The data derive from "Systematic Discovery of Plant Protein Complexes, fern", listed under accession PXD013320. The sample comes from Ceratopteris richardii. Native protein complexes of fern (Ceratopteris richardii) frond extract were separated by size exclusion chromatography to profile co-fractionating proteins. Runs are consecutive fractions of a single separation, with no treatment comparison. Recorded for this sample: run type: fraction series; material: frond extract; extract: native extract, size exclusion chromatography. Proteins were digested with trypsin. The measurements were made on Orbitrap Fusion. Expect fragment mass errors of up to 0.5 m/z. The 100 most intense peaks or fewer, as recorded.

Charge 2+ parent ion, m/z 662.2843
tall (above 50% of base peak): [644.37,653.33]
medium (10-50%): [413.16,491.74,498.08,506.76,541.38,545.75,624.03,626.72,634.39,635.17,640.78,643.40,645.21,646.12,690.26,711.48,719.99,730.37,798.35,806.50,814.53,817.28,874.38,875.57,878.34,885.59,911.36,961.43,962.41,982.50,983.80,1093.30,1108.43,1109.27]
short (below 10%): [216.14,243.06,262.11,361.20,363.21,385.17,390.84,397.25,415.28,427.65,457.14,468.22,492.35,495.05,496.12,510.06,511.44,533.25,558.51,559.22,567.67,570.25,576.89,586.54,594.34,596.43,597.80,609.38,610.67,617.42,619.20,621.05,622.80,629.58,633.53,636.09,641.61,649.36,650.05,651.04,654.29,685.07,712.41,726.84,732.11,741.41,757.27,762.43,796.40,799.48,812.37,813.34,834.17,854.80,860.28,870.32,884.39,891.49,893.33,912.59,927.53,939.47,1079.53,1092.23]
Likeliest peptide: TNFSGSGYYDGR
Probability: 99%
Modified residues: none; Monoisotopic mass: 1322.5527 Da; Precursor error: +1.0 ppm; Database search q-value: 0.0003; Protein: Ribulose bisphosphate carboxylase small subunit, chloroplastic (RBCS, A0A8T2U4L6); Residues: 111-122; Protein's organism: Ceratopteris richardii; Observed mass: 1322.554 Da
Labelled peaks: 216.14 (b2) | 363.21 (b3) | 594.34 (b6) | 653.33 (prec-H2O 2+) | 730.37 (y6) | 796.40 (b8-H2O) | 817.28 (y7) | 874.38 (y8) | 875.57 (y8 13C) | 961.43 (y9) | 962.41 (y9 13C) | 1108.43 (y10) | 1109.27 (y10 13C)